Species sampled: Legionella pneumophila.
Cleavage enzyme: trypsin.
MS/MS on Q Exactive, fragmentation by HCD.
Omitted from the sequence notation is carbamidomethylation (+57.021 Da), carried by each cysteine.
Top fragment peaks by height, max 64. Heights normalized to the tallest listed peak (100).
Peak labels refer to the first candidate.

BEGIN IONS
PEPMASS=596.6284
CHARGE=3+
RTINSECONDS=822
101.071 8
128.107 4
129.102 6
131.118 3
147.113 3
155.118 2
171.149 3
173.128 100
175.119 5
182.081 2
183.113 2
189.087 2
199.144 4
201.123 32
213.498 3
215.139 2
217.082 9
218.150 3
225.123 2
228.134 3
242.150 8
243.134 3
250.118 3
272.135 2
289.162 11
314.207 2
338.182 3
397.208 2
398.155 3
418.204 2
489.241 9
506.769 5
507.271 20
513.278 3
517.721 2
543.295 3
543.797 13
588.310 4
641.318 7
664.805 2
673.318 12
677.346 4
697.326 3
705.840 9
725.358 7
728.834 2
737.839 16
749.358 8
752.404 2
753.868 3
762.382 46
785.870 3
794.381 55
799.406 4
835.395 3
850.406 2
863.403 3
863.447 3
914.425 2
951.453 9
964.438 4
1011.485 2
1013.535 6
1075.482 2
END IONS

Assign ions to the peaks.
175.119 is y1+ +R | 289.162 is y2+ +N | 418.204 is y3+ +E | 489.241 is y4+ +A | 588.310 is y5+ +V | 863.403 is y7+ +M[Oxidation]Q | 1075.482 is y9+ +PD | 673.318 is y11++ +NR | 737.839 is y12++ +E | 794.381 is y13++ +L | 201.123 is b2+ +TV | 314.207 is b3+ +L | 272.135 is y2-NH3+ | 799.406 is y7-CH4SO+ | 1011.485 is y9-CH4SO+ | 664.805 is y11-NH3++ | 705.840 is y12-CH4SO++ | 728.834 is y12-H2O++ | 762.382 is y13-CH4SO++ | 785.870 is y13-NH3++ | 835.395 is y14-NH3++ | 183.113 is b2-H2O+ | 641.318 is b11-H2O++ | 173.128 is a2+ | 215.139 is internal LE-CO | 225.123 is internal LE-H2O | 228.134 is internal QV | 243.134 is internal LE | 513.278 is internal LENR | 101.071 is imm. Q

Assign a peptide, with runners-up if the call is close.
TVLENRPDM[Oxidation]QVAENR
Confidence: 0.99

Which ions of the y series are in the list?
y1, y2, y3, y4, y5, y7, y9, y11, y12 and y13.

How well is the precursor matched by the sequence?
Referenced to the computed m/z of 596.6283, the error is +0.1 ppm.